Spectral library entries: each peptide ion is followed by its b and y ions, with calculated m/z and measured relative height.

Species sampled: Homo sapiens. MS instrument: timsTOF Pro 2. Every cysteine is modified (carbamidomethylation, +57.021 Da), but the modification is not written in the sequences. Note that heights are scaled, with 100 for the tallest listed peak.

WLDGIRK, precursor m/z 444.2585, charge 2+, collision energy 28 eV
300.171 77 b2
303.214 41 y2
416.298 21 y3
473.319 47 y4
588.346 100 y5
701.430 74 y6

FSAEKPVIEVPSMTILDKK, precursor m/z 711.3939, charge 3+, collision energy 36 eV
275.208 60 y2
330.671 32 b6++
503.319 9 y4
516.792 100 y9++
616.403 55 y5
717.451 9 y6
759.404 25 b7
848.491 21 y7
849.497 67 y15++
872.488 8 b8
935.523 18 y8
949.537 33 y17++
1001.530 43 b9
1032.576 39 y9
1100.599 22 b10
1260.687 35 y11
1569.892 18 y14

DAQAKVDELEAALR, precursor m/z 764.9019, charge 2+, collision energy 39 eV
288.203 31 y2
315.130 26 b3
386.167 43 b4
430.277 27 y4
514.262 23 b5
559.320 27 y5
613.330 100 b6
672.404 68 y6
728.357 55 b7
801.446 32 y7
857.400 83 b8
916.473 41 y8
970.484 32 b9
1015.542 52 y9
1143.637 63 y10
1170.564 26 b11
1214.674 51 y11
1241.601 12 b12

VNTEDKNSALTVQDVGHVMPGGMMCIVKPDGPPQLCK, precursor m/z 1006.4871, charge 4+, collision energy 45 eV
645.339 22 y5
687.331 39 b6
700.854 77 b13++
742.392 43 y6
799.413 23 y7
904.942 100 b17++
914.440 36 y8
954.477 26 b18++
959.443 43 b9
992.977 91 y18++
1011.493 51 y9
1019.997 48 b19++
1068.523 49 b20++
1072.527 30 b10
1125.545 54 b22++
1139.588 11 y10
1393.142 35 b26++
1515.729 67 b14
1671.818 28 b16

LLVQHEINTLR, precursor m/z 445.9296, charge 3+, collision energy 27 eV
441.743 75 y7++
503.294 63 y4
555.307 38 y9++
581.335 22 b10++
616.378 51 y5
745.420 100 y6
882.479 21 y7
1010.538 10 y8